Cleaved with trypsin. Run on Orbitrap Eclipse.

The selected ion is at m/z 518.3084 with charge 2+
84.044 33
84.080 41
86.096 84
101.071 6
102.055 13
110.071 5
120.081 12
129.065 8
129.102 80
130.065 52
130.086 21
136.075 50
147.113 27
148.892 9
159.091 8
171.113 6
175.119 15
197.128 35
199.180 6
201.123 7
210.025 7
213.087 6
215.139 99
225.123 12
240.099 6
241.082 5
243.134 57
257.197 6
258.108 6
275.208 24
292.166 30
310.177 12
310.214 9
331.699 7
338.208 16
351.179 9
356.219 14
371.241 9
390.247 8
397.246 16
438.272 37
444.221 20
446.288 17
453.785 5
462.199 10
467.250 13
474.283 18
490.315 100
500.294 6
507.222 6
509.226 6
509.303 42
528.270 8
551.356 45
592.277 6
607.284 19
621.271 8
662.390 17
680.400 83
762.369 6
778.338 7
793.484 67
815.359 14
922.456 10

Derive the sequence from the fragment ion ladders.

A precursor at m/z 518.3084 with charge 2+ means a neutral mass of 1034.602 Da.

Take water plus a proton (19.018) as the start and read the y series from the C-terminus:
y1 147.113: +128.095 = K
y2 275.208: +128.095 = K
y3 438.272: +163.064 = Y
y4 551.356: +113.084 = L/I
y5 680.400: +129.044 = E
y6 793.484: +113.084 = L/I
Remainder from the last y ion to MH+: 242.13 = possibly E + L/I, or K + N

b ions in order from the N-terminus, measured from a proton (1.007):
b2 243.134: +242.127 = possibly E + L/I, or K + N
b3 356.219: +113.085 = L/I

Together the steps give <gap 242.127>LELYKK, with each open stretch written as its mass. Read L as L or I.

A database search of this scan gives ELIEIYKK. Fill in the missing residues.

EL weighs 242.127, for the gap of 242.127.
Calculated mass 1034.601 Da; observed 1034.602 Da.

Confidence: 99%
Assignments:
ion	m/z
a2	215.139
immonium L/I	86.096
y5	680.400
y1-H2O	129.102
y6	793.484
b2	243.134
immonium Y	136.075
y4	551.356
p-H2O 2+	509.303
immonium K-NH3	84.080
y3	438.272
immonium E-H2O	84.044
int(YK)	292.166
y1	147.113
y2	275.208
y1-NH3	130.086
y5-H2O	662.390
y6 2+	397.246
b3-H2O	338.208
b3	356.219
a1	102.055
b4-H2O	467.250
b2-H2O	225.123
y5-H2O 2+	331.699
y2-H2O	257.197
y7 2+	453.785